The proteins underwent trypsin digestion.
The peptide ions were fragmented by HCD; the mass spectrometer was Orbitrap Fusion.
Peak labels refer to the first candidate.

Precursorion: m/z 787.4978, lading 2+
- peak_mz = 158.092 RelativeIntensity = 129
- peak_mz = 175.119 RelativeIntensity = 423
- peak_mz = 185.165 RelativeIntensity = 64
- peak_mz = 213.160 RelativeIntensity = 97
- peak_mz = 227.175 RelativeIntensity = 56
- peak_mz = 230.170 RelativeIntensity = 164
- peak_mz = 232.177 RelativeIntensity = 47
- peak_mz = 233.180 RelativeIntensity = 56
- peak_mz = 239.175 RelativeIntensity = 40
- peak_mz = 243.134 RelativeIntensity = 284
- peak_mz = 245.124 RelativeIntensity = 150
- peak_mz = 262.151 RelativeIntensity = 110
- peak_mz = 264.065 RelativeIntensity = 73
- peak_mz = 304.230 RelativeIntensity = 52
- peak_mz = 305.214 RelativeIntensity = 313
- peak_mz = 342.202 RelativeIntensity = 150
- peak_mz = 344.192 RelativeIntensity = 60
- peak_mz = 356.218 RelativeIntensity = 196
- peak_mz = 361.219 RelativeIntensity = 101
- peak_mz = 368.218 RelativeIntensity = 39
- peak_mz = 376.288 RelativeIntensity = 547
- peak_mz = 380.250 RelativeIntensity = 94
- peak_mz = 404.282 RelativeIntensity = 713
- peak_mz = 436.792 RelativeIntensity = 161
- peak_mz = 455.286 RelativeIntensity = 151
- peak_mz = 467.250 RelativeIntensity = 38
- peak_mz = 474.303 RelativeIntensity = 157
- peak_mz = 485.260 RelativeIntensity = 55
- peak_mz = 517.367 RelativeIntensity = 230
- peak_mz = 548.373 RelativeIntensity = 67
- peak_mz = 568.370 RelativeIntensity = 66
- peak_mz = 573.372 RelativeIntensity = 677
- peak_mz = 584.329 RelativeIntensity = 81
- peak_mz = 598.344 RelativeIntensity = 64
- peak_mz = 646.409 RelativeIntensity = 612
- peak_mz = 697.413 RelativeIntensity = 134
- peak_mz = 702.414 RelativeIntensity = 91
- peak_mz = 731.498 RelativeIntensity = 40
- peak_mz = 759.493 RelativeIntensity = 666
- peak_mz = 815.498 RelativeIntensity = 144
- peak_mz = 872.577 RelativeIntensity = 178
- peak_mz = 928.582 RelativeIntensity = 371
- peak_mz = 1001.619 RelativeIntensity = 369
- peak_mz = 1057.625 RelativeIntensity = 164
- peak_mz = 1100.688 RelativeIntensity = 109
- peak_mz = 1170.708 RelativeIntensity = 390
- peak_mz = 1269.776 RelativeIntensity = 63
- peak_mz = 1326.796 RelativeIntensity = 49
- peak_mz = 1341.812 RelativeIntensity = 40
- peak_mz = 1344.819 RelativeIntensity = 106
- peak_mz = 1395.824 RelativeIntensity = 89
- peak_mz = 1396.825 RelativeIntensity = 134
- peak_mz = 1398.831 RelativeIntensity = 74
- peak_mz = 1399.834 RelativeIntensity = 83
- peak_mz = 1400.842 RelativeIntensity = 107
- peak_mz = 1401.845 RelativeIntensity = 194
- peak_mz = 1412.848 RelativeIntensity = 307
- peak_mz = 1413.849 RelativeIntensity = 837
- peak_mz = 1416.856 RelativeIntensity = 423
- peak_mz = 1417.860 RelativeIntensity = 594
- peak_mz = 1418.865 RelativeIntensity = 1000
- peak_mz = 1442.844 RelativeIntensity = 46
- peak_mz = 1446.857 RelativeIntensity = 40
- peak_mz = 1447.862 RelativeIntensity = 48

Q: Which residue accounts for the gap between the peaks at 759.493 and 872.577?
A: The gap is 113.084, which matches leucine or isoleucine (L/I), residue mass 113.084.

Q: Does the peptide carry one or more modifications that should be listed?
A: Yes, the peptide carries a TMTpro tag on the N-terminus.

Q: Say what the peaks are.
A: 175.12 (y1 +R), 262.15 (y2 +S), 361.22 (y3 +V), 474.30 (y4 +L), 573.37 (y5 +V), 702.41 (y6 +E), 815.50 (y7 +L), 928.58 (y8 +I), 1057.63 (y9 +E), 1170.71 (y10 +L), 404.28 (b1 +(tmtpro)-V), 517.37 (b2 +L), 646.41 (b3 +E), 759.49 (b4 +I), 872.58 (b5 +L), 1001.62 (b6 +E), 1100.69 (b7 +V), 158.09 (y1-NH3), 245.12 (y2-NH3), 344.19 (y3-NH3), 376.29 (a1), 731.50 (a4), 185.17 (int VL-CO), 213.16 (int VL), 227.18 (int IL), 243.13 (int LE), 342.20 (int LEV), 356.22 (int LEI), 455.29 (int ILEV), 485.26 (int EILE), 305.21 (whole tag)

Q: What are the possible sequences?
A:
* (tmtpro)-VLEILEVLVSR (high, 99%)

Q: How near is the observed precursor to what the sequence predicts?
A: The calculated m/z equals 787.4960; accordingly, the error equals +2.2 ppm.